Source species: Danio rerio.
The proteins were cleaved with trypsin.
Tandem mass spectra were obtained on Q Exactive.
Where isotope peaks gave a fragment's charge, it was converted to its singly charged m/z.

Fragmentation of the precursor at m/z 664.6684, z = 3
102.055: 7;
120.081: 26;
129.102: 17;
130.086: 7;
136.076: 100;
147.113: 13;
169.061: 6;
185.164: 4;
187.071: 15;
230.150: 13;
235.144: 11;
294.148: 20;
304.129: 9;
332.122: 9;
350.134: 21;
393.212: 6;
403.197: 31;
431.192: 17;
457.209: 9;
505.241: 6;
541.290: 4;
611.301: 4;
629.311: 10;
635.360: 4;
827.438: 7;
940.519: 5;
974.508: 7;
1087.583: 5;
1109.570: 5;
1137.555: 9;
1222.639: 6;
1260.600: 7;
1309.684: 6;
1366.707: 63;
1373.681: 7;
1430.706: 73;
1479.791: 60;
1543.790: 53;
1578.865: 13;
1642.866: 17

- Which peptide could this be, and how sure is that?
  EGYVLGLDRLSNAFYM[Oxidation]K - confident, 99%

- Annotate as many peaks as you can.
  * 147.113 = y1+ +K
* 294.148 = y2+ +M[Oxidation]
* 457.209 = y3+ +Y
* 1260.600 = y10+
* 1373.681 = y11+ +L
* 1430.706 = y12+ +G
* 1543.790 = y13+ +L
* 1642.866 = y14+ +V
* 187.071 = b2+ +EG
* 350.134 = b3+ +Y
* 129.102 = y1-H2O+
* 130.086 = y1-NH3+
* 230.150 = y2-CH4SO+
* 393.212 = y3-CH4SO+
* 1309.684 = y11-CH4SO+
* 1366.707 = y12-CH4SO+
* 1479.791 = y13-CH4SO+
* 1578.865 = y14-CH4SO+
* 169.061 = b2-H2O+
* 332.122 = b3-H2O+
* 431.192 = b4-H2O+
* 102.055 = a1+
* 120.081 = imm. F
* 136.076 = imm. Y

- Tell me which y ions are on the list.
  y1, y2, y3, y10, y11, y12, y13 and y14.

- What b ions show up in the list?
  b2 and b3.

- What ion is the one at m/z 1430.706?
  Peak m/z 1430.706 -> y12+: the last 12 residues (GLDRLSNAFYMK), charge 1+.

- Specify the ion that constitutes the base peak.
  mz=136.076; ion=imm. Y; description=the immonium ion of tyrosine